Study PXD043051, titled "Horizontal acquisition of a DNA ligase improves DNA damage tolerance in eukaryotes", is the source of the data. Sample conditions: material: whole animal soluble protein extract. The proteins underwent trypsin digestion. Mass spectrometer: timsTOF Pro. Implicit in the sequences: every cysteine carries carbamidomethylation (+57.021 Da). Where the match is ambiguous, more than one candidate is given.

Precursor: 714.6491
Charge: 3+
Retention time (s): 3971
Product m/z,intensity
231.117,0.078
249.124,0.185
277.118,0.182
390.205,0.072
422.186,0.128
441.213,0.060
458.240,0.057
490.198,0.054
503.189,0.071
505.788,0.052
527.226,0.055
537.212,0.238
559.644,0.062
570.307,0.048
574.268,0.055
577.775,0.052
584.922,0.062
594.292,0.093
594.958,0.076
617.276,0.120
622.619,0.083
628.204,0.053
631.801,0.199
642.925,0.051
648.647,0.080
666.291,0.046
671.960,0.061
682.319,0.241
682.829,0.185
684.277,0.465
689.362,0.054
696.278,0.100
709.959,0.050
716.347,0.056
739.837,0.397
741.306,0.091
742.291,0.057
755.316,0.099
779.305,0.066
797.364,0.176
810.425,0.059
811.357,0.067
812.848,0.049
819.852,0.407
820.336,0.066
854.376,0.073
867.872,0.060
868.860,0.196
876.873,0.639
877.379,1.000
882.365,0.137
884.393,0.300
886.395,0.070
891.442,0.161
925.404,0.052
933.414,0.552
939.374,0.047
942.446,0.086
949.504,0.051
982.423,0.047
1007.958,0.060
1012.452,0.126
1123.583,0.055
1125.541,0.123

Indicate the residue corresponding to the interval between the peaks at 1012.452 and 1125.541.
Observed difference: 113.089. Matching residue: leucine or isoleucine (L/I). Residue mass: 113.084.

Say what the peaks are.
422.186 y3 +CSR, 537.212 y4 +D, 684.277 y5 +F, 797.364 y6 +I, 884.393 y7 +S, 1012.452 y8 +Q, 1125.541 y9 +L, 631.801 y10 2+ +H, 682.319 y11 2+ +T, 739.837 y12 2+ +D, 819.852 y13 2+ +C, 876.873 y14 2+ +N, 584.922 y14 3+, 933.414 y15 2+ +I, 277.118 b2 +EF, 390.205 b3 +I, 779.305 b6 +NCD, 867.872 y14-H2O 2+, 249.124 a2, 503.189 int. INCD, 877.379 y14 2+ M+1

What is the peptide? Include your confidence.
EFINCDTHLQSIFDCSR
Reliability: 99%